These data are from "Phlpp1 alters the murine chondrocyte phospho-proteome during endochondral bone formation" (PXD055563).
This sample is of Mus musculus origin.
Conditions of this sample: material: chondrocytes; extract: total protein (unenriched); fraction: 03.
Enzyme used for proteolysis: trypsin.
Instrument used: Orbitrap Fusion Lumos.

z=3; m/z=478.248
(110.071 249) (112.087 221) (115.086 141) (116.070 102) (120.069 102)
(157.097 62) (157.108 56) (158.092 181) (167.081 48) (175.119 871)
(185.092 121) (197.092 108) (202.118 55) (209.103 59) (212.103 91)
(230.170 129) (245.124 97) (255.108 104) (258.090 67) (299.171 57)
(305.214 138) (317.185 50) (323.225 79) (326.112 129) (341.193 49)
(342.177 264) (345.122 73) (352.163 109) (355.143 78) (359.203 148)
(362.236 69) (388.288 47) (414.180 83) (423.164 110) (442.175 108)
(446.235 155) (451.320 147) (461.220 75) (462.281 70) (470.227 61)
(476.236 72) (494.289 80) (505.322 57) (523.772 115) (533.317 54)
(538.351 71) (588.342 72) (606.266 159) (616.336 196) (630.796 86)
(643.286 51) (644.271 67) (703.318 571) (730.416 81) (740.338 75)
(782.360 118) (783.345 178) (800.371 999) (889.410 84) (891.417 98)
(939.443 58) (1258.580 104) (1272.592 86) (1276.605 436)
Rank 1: (+304.21)-GDRPPC(+57.02)SPSR
Match confidence: 0.99
Modifications: a TMTpro tag on the N-terminus and carbamidomethylation on C6
Matched intensity: 60%
Species: Mus musculus
Observed mass: 1431.722 Da
Fragment matches: y1 175.119, y3 359.203, y4 446.235, y5 606.266, y6 703.318, y6(2+) 352.163, y7 800.371, b1 362.236, b3(2+) 317.185, b4 730.416, y1-18 157.108, y1-17 158.092, y2-17 245.124, y3-18 341.193, y3-17 342.177, y7-18 782.360, y7-17 783.345, y8-17 939.443, y8-17(2+) 470.227, b3-17 616.336, internal-SP-28 157.097, internal-SP-18 167.081, internal-SP 185.092, internal-PC(+57.02) 258.090, internal-PC(+57.02)S 345.122, internal-PPC(+57.02) 355.143, internal-PPC(+57.02)S 442.175, Imm-R-17 112.087, intact tag 305.214